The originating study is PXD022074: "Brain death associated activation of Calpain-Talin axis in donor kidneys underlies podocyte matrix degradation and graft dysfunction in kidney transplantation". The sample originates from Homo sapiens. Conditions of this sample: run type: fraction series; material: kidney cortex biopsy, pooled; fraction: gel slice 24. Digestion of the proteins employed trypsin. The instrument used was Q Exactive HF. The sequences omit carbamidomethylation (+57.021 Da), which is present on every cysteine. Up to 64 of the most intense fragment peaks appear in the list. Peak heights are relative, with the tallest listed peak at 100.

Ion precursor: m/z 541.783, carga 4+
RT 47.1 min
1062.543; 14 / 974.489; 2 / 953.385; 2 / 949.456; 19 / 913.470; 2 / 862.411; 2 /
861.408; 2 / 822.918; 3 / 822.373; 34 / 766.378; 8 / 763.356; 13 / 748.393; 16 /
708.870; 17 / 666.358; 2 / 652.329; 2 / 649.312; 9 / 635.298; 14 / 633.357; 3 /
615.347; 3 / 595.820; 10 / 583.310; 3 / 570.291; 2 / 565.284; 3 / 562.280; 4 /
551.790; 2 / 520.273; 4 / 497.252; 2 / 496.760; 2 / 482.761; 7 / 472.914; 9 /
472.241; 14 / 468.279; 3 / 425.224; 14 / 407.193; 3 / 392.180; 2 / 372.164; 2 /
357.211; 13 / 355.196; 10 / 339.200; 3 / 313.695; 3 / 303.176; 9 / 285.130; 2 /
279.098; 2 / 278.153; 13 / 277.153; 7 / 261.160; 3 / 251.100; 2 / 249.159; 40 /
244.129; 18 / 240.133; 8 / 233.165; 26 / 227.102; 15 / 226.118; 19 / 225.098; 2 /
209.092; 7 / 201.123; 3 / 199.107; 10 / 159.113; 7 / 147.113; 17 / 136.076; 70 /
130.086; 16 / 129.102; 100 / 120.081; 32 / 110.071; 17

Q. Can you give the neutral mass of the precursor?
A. The m/z less the proton mass (1.00728), all multiplied by 4, is 2163.103 Da.

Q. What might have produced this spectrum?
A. LYDKIDPEKLSVNSHFMK, probability 99%

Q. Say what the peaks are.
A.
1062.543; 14 [y9] / 974.489; 2 [b8] / 953.385; 2 [?] / 949.456; 19 [y8] / 913.470; 2 [?] / 862.411; 2 [y7] /
861.408; 2 [?] / 822.918; 3 [y14++] / 822.373; 34 [?] / 766.378; 8 [y13++] / 763.356; 13 [y6] / 748.393; 16 [b6] /
708.870; 17 [y12++] / 666.358; 2 [?] / 652.329; 2 [?] / 649.312; 9 [y5] / 635.298; 14 [?] / 633.357; 3 [b5] /
615.347; 3 [b5-H2O] / 595.820; 10 [y10++] / 583.310; 3 [?] / 570.291; 2 [?] / 565.284; 3 [?] / 562.280; 4 [y4] /
551.790; 2 [b9++] / 520.273; 4 [b4] / 497.252; 2 [?] / 496.760; 2 [?] / 482.761; 7 [?] / 472.914; 9 [y12+++] /
472.241; 14 [int(DKID)] / 468.279; 3 [int(PEKL)] / 425.224; 14 [y3] / 407.193; 3 [int(YDK)] / 392.180; 2 [b3] / 372.164; 2 [int(SHF)] /
357.211; 13 [int(DKI)] / 355.196; 10 [int(PEK)] / 339.200; 3 [?] / 313.695; 3 [?] / 303.176; 9 [?] / 285.130; 2 [?] /
279.098; 2 [int(YD)] / 278.153; 13 [y2] / 277.153; 7 [b2] / 261.160; 3 [?] / 251.100; 2 [?] / 249.159; 40 [a2] /
244.129; 18 [int(DK)] / 240.133; 8 [?] / 233.165; 26 [?] / 227.102; 15 [int(PE)] / 226.118; 19 [?] / 225.098; 2 [int(SH)] /
209.092; 7 [int(PE-H2O)] / 201.123; 3 [int(LS)] / 199.107; 10 [int(PE-CO)] / 159.113; 7 [?] / 147.113; 17 [y1] / 136.076; 70 [Imm-Y] /
130.086; 16 [y1-NH3] / 129.102; 100 [y1-H2O] / 120.081; 32 [Imm-F] / 110.071; 17 [Imm-H]

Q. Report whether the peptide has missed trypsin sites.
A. The sequence shows 2: after K4 and K9.

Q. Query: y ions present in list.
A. y1, y2, y3, y4, y5, y6, y7, y8, y9, y10, y12, y13 and y14.